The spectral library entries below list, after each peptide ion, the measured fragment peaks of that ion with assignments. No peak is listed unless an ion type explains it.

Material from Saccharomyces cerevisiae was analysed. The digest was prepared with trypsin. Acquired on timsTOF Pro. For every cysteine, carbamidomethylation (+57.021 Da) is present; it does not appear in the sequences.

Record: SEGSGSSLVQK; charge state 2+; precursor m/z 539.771
274.105: 6.0 b3
343.119: 5.0 b4-H2O
374.239: 25.3 y3
487.170: 10.5 b6-H2O
530.769: 22.0 p-H2O^2+
574.361: 5.4 y5
661.383: 28.9 y6
705.304: 8.3 b8
718.406: 30.7 y7
805.444: 28.7 y8
845.421: 7.2 y9-NH3
862.461: 100.0 y9
Assignment confidence: 99%

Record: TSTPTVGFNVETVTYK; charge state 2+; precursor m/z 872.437
272.123: 3.7 b3-H2O
290.134: 3.3 b3
411.219: 6.7 y3
569.294: 16.3 b6-H2O
587.302: 3.0 b6
611.337: 4.9 y5
644.321: 3.9 b7
740.381: 4.8 y6
953.487: 4.6 y8
1100.554: 2.8 y9
1157.584: 6.8 y10
1454.749: 91.4 y13
1537.786: 20.3 y14-H2O
1555.794: 36.3 y14
1743.873: 100.0 p
Assignment confidence: 90%